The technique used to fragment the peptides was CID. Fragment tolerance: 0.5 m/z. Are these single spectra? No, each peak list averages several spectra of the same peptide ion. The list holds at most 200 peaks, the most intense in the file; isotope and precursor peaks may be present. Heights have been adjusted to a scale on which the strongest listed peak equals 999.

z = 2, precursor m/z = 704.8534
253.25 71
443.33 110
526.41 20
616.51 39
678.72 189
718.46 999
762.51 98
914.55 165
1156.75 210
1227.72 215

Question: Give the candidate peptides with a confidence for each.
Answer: LEEAFGAPVLEAY, 99%

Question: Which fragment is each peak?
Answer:
253.25: y(2)
762.51: y(7)
443.33: b(4)
718.46: b(7)
914.55: b(9)
1156.75: b(11)
1227.72: b(12)